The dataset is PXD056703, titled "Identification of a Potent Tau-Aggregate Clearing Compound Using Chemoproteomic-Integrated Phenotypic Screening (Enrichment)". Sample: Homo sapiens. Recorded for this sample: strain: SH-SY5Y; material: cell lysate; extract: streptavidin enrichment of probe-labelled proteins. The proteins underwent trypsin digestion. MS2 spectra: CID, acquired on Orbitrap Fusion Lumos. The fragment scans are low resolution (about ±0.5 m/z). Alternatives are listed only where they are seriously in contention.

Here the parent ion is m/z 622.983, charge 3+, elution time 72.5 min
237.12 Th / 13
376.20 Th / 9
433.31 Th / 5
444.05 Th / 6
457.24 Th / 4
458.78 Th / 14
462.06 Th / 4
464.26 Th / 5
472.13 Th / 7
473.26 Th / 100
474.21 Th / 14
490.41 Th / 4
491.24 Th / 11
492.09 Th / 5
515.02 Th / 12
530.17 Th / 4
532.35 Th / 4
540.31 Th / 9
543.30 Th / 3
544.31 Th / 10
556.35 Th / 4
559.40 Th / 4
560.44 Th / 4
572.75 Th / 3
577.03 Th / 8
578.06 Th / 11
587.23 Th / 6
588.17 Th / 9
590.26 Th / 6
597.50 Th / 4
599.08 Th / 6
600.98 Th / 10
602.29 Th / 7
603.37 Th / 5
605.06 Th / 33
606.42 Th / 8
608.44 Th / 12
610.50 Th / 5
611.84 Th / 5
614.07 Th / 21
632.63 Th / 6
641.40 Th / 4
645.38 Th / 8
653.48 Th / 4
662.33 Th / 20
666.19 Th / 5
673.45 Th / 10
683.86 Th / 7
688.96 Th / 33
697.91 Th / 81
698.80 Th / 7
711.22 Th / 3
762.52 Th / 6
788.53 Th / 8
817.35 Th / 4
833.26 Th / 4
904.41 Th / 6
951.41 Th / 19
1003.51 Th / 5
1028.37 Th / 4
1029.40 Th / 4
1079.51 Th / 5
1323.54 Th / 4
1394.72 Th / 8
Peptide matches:
1. TEIM(+15.99)SPLYQDEAPK(+229.16) [99%]
Mods: oxidation on M4 and a TMT 6/10/11-plex tag on K14
Molecular formula: C79[13C]4H132N17[15N]O28S
Calculated monoisotopic mass: 1865.9284 Da
Bond coverage: 8 of 13
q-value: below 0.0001
Protein: pre-rRNA 2'-O-ribose RNA methyltransferase FTSJ3 (FTSJ3, Q8IY81)
Species: Homo sapiens
Precursor neutral mass: 1865.927 Da
Fragment matches:
473.26 y2
697.91 b12^2
688.96 y10^2
662.33 b11^2
951.41 b8
474.21 y2+i
458.78 y6^2
237.12 y2^2
491.24 b4
578.06 b5
673.45 y4
544.31 y3
540.31 y7^2 or b9^2
376.20 y1
645.38 y9^2
1394.72 b12
762.52 y11^2
492.09 b4+i
1323.54 b11